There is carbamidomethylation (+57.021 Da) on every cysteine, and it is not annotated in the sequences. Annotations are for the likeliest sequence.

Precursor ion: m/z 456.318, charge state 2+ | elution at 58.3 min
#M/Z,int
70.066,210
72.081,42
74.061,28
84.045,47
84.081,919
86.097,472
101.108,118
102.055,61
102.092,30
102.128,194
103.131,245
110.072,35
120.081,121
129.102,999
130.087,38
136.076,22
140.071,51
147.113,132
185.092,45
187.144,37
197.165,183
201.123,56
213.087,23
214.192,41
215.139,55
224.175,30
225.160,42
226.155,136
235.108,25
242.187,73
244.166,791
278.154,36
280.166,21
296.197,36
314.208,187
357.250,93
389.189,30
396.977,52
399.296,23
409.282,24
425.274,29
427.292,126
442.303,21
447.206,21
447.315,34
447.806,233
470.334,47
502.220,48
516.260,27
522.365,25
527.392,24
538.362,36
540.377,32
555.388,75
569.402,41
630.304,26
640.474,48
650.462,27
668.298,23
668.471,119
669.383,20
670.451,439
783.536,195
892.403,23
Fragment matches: 70.066 = imm P, 72.081 = imm V, 74.061 = imm T, 84.081 = imm K-NH3, 86.097 = imm L/I, 101.108 = a1, 129.102 = y1-H2O, 130.087 = y1-NH3, 147.113 = y1, 187.144 = IT-CO internal, 201.123 = TV internal, 214.192 = a2, 215.139 = IT internal, 224.175 = b2-H2O, 225.160 = b2-NH3, 226.155 = y2-H2O, 242.187 = b2, 244.166 = y2, 296.197 = ITV-H2O internal, 314.208 = ITV internal, 357.250 = y3, 425.274 = b4-NH3, 427.292 = ITVL internal, 442.303 = b4, 447.315 = precursor-H2O(2+), 447.806 = precursor-NH3(2+), 470.334 = y4, 527.392 = a5, 538.362 = b5-NH3, 555.388 = b5, 569.402 = y5, 640.474 = a6, 650.462 = b6-H2O, 668.471 = b6, 670.451 = y6, 783.536 = y7
Proposed peptides: {"KITVLLPK": "99%"}
Molecular formula: C44H82N10O10 | Monoisotopic mass: 910.6215 Da | Backbone bonds with an ion: 7 of 7 | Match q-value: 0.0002 | Order not fixed by the main ion series: none

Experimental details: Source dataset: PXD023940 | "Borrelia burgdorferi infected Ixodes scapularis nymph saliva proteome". Recorded for this sample: organism: Ixodes scapularis; material: saliva. Protein digestion was performed with trypsin. Spectrometer: Q Exactive.